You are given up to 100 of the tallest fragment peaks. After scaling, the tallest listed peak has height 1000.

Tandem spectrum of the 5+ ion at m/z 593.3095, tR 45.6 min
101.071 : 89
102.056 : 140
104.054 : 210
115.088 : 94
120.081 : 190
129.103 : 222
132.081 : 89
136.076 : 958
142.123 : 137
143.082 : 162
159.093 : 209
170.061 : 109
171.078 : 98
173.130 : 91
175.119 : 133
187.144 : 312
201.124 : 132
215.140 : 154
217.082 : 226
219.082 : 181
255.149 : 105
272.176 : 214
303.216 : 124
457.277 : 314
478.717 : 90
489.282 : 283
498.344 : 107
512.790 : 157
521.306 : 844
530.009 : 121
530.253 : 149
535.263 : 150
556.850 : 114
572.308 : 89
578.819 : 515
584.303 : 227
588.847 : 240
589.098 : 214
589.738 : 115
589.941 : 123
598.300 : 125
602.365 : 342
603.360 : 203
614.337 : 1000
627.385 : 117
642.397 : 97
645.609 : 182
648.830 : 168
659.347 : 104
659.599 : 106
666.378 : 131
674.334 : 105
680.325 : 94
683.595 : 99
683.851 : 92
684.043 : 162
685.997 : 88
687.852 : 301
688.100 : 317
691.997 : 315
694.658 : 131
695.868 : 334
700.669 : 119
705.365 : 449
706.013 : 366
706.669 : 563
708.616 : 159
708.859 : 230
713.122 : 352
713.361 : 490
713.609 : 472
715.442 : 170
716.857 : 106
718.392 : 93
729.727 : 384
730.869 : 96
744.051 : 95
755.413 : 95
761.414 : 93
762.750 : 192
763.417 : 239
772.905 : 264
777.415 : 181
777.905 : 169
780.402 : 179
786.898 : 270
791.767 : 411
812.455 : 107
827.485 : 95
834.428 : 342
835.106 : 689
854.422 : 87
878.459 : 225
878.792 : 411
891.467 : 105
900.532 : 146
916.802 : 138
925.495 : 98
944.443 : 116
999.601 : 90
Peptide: ITDMESVHRLINYYADQGLMLARPR - 99%
Modifications: none
Formula: C129H208N38O38S2
Calculated monoisotopic mass: 2961.4953 Da
Explained intensity: 40%
Cleavages seen: 16 of 24
Observed mass: 2961.511 Da
Residues the ladder does not order: I1-T2, M4-E5, G18-R23
Fragment matches: y11++ 614.337, Imm-Y 136.076, y9++ 521.306, y10++ 578.819, b12++ 705.365, y22+++ isotope 878.792, y20+++ 791.767, y18+++ 729.727, y14++ 834.428, y12++ 695.868, y8++ 457.277, a2 187.144, b13++ 786.898, y22+++ 878.459, y2 272.176, Imm-M 104.054, y19+++ 762.750, b13-H2O++ 777.905, y17+++ 684.043, y9-NH3++ 512.790, b2 215.140, b9++ 535.263, Imm-E 102.056, y23+++ 916.802, y1 175.119, y2-NH3 255.149, Imm-Q 101.071

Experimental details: This one is from Desulfofundulus sp. TPOSR. The sample: strain: TPOSR (DSM 110707); genome: GCF_011393055.1; material: cells; treatment: lactate (20 mM) as electron donor; time: mid-exponential phase. Cleaved with trypsin. Fragmentation was carried out by HCD, with Orbitrap Exploris 480 as the instrument.